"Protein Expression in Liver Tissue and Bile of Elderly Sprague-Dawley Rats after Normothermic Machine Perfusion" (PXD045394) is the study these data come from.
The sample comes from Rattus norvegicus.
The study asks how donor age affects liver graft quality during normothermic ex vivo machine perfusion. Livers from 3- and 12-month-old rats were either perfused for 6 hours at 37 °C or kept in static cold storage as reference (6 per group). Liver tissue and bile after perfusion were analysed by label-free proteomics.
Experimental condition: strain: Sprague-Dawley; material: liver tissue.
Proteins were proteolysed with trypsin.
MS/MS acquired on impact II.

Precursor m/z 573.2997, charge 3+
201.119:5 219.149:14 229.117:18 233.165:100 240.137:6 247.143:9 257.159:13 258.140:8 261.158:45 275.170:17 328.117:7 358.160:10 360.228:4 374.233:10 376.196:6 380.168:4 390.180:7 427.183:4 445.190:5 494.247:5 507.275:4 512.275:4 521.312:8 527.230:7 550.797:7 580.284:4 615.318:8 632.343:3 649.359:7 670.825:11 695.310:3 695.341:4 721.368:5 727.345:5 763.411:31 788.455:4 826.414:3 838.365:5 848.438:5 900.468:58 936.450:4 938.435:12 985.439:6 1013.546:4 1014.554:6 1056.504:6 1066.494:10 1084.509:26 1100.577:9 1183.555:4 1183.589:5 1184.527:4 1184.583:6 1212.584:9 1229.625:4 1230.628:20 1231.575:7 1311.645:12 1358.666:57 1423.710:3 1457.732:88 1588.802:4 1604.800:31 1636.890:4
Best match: LFVEESIHNQFVQK
Chance of being right: 0.99
Formula: C79H120N20O23; Monoisotopic mass: 1716.8835 Da; Precursor error: -3.6 ppm; Precursor neutral mass: 1716.877 Da
Marked peaks:
219.149: internal FV-CO
229.117: internal VE
233.165: a2
247.143: internal FV
257.159: y2-H2O
258.140: y2-NH3
261.158: b2
275.170: y2
358.160: internal VEE
360.228: b3
374.233: y3
380.168: internal HNQ
445.190: internal VEES
507.275: y8²⁺
521.312: y4
527.230: internal HNQF
550.797: y9²⁺
615.318: y10²⁺
632.343: y5-NH3
649.359: y5
670.825: y11-H2O²⁺
763.411: y6
900.468: y7
1013.546: y8
1100.577: y9
1212.584: y10-NH3
1229.625: y10
1358.666: y11
1457.732: y12
1604.800: y13